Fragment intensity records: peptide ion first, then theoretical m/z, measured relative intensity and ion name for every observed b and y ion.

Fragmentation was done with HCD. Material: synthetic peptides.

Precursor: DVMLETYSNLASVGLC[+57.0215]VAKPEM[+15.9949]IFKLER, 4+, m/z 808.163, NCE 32
175.1190 49 y1
215.1026 100 b2
304.1616 8 y2
346.1431 93 b3
417.2456 8 y3
459.2272 28 b4
546.2899 7 y13+++
588.2698 9 b5
589.8156 18 y9++
602.9917 10 y15+++
653.8630 18 y10++
665.0251 8 y17+++
688.7042 12 y18+++
689.3816 22 y11++
726.3989 12 y19+++
738.9158 8 y12++
764.4132 11 y20+++
818.9311 24 y13++
875.4731 23 y14++
903.9839 58 y15++
953.5181 32 y16++
997.0341 57 y17++
1032.5526 76 y18++
1089.0947 23 y19++
1146.1161 15 y20++
1178.6238 28 y9
1189.6322 31 y21++

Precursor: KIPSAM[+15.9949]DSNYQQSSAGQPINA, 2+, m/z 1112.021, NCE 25
204.0979 10 y2
242.1863 5 b2
414.2347 100 y4
542.2933 3 y5
599.3148 5 y6
644.3436 2 b6
670.3519 4 y7
757.3839 4 y8
759.3705 3 b7
777.3486 1 b14++
812.8672 2 b15++
841.3779 3 b16++
844.4159 5 y9
846.4026 1 b8
905.4072 19 b17++
953.9336 8 b18++
960.4455 3 b9
972.4745 4 y10
1010.4756 18 b19++
1067.4971 6 b20++
1100.5331 2 y11
1123.5088 5 b10
1251.5674 5 b11
1379.6260 4 b12
1466.6581 2 b13

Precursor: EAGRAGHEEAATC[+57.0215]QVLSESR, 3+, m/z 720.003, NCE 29
175.1190 11 y1
262.1510 27 y2
404.6884 33 b8++
469.2097 71 b9++
478.2256 52 y4
489.7373 15 y8++
504.7283 93 b10++
540.2469 82 b11++
590.7707 45 b12++
591.3097 100 y5
734.8153 50 b14++
784.3495 43 b15++
818.4366 49 y7
937.4122 14 b9
978.4673 72 y8
979.4609 45 y18++
1079.4865 89 b11
1079.5150 89 y9
1180.5342 14 b12
1350.6318 13 y12

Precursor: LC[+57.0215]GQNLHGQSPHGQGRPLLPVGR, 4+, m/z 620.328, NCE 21
175.1190 1 y1
274.1220 23 b2
331.1435 1 b3
412.1976 2 b7++
429.5862 1 y12+++
459.2020 1 b4
461.9371 3 y13+++
490.9478 2 y14+++
504.7376 1 b9++
533.6340 1 y15+++
548.2537 1 b10++
552.6411 7 y16+++
573.2449 1 b5
575.3462 3 y11++
576.6096 2 b16+++
598.3275 17 y17+++
636.0221 5 y18+++
643.8757 1 y12++
665.3094 2 b12++
674.0364 10 y19+++
686.3290 2 b6
692.4020 3 y13++
716.7227 2 y20+++
735.7298 100 y21+++
751.4825 1 y7
789.0733 25 y22+++
823.3879 2 b7
828.4581 4 y16++
896.9875 1 y17++
1008.4680 1 b9

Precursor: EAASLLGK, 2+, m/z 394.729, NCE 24
147.1128 24 y1
201.0870 12 b2
204.1343 100 y2
215.6548 2 y4++
259.1708 4 y5++
294.6894 25 y6++
317.2183 75 y3
330.2080 5 y7++
430.3024 58 y4
517.3344 88 y5
588.3715 72 y6
659.4086 9 y7

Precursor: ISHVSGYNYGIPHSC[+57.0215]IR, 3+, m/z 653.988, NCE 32
175.1190 7 y1
201.1234 4 b2
288.2030 1 y2
336.6660 15 y5++
338.1823 17 b3
385.1923 37 y6++
429.7089 2 b8++
437.2507 8 b4
441.7343 1 y7++
448.2337 3 y3
524.2827 2 b5
535.2657 18 y4
581.3042 2 b6
644.8196 1 b12++
672.3246 10 y5
713.3491 3 b13++
718.8406 2 y12++
744.3675 5 b7
762.3566 6 y13++
769.3774 100 y6
811.8908 3 y14++
858.4105 13 b8
880.4203 2 y15++
882.4614 4 y7
939.4829 12 y8
1021.4738 2 b9
1078.4952 16 b10
1102.5463 4 y9
1191.5793 4 b11
1216.5891 1 y10

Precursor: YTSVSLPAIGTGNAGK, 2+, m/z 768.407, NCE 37
147.1128 4 y1
204.1343 11 y2
265.1183 25 b2
275.1714 10 y3
352.1503 3 b3
389.2143 9 y4
443.2431 4 y10++
446.2358 24 y5
538.2507 3 b5
547.2834 15 y6
604.3049 57 y7
717.3890 29 y8
788.4261 11 y9
885.4789 100 y10
998.5629 11 y11
1085.5950 11 y12
1271.6954 4 y14

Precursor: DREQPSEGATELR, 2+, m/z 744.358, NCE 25
175.1190 8 y1
272.1353 3 b2
288.2030 40 y2
401.1779 5 b3
518.2933 1 y4
529.2365 5 b4
646.3519 13 y6
686.8444 100 y12++
842.3639 10 b7
862.4265 1 y8
899.3854 1 b8
959.4792 11 y9
970.4225 1 b9
1071.4701 1 b10
1087.5378 4 y10
1200.5127 30 b11
1216.5804 4 y11
1313.5968 7 b12